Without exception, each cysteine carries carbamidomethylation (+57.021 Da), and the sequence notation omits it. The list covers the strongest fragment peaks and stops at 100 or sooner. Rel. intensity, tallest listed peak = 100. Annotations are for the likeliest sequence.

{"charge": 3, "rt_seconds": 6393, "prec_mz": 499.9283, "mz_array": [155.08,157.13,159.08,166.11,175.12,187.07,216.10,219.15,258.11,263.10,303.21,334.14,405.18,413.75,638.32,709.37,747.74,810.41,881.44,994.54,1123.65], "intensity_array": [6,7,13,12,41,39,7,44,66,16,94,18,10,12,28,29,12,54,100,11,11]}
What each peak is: y1 +R at 175.12, y2 +K at 303.21, y5 +YGD at 638.32, y6 +A at 709.37, y7 +T at 810.41, y8 +A at 881.44, y9 +I at 994.54, a2 at 219.15, internal-DA-CO at 159.08, internal-DA at 187.07, internal-DAA at 258.11, internal-FD at 263.10, internal-FDA at 334.14, internal-FDAA at 405.18
Best candidate: VFDAAIATAYGDKR (prob. 99%)
Molecular formula: C67H104N18O21
Calculated mass: 1496.7623 Da
Share of listed intensity explained: 89%
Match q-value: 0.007
Order not fixed by the main ion series: V1-A5, Y10-D12

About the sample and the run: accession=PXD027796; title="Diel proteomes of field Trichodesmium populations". Experimental condition: organism: Trichodesmium; material: colonies of mixed morphology; setting: open ocean surface, subtropical Atlantic; extract: SDS protein extract, tryptic digest. Enzymatic digestion was performed using trypsin. The mass spectrometer used for acquisition was Q Exactive HF.